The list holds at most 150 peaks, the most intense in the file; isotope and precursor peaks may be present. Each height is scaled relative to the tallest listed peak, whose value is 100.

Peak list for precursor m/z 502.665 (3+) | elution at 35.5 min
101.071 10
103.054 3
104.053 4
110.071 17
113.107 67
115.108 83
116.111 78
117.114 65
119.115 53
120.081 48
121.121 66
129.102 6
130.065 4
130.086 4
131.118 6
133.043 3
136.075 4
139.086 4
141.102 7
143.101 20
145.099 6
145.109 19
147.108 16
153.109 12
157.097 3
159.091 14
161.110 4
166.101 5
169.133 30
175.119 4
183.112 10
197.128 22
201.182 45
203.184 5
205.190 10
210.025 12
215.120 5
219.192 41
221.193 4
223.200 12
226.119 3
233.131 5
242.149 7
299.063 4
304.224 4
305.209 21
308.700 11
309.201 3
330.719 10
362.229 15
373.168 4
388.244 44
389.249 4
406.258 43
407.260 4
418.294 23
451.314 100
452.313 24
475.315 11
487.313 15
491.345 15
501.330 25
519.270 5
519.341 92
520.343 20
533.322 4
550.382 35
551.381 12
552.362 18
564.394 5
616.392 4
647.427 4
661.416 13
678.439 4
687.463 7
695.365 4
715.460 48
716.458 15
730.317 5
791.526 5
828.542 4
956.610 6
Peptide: (+304.21)-TIPVLQVK(+304.21) [0.99]
Modified residues: an iTRAQ 8-plex tag on the N-terminus and an iTRAQ 8-plex tag on K8; Elemental formula: C56[13C]14H124N16[15N]2O17; Intensity explained: 58%; Bond coverage: 7 of 7; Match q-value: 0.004; Observed mass: 1504.973 Da
Ions assigned:
101.071,imm(Q)
113.107,reporter ion
115.108,reporter ion
116.111,reporter ion
117.114,reporter ion
119.115,reporter ion
121.121,reporter ion
305.209,tag ion
406.258,b_1
407.260,b_1 isotope
451.314,y_1
452.313,y_1 isotope
491.345,a_2
519.341,b_2
520.343,b_2 isotope
550.382,y_2
551.381,y_2 isotope
616.392,b_3
661.416,y_3-NH3
678.439,y_3
687.463,a_4
715.460,b_4
716.458,b_4 isotope
791.526,y_4
828.542,b_5

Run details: The enzyme used for digestion was trypsin. Instrument = Q Exactive.